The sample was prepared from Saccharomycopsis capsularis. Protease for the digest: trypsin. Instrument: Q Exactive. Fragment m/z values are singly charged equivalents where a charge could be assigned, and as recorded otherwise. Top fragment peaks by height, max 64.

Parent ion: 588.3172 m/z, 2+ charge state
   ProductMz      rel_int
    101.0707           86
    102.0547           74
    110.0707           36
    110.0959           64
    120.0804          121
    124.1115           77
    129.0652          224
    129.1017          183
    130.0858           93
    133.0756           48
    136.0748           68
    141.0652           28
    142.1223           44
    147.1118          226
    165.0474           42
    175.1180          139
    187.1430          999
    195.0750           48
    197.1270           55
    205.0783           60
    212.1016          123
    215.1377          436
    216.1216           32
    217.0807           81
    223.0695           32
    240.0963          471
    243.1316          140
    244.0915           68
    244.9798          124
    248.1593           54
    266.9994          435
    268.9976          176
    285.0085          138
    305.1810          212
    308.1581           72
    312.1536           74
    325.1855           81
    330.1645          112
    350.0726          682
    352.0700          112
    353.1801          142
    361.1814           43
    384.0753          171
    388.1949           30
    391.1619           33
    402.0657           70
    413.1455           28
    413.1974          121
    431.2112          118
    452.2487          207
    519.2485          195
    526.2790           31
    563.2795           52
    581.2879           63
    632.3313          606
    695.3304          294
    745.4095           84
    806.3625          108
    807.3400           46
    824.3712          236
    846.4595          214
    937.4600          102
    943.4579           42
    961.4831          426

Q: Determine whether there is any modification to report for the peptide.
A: Modifications to report: none.

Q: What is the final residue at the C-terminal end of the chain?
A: Residue: arginine (R).

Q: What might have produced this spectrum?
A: TLDTIISAGER
Estimated confidence: 99%

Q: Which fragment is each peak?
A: a2 187.1430 | y6 632.3313 | b2 215.1377 | y9 961.4831 | y8 846.4595 | y5 519.2485 | y1 175.1180 | b4-H2O 413.1974 | b4 431.2112 | b3 330.1645 | y7 745.4095 | b3-H2O 312.1536 | imm. E 102.0547 | y6-NH3 2+ 308.1581 | b2-H2O 197.1270 | y3 361.1814 | b5-H2O 526.2790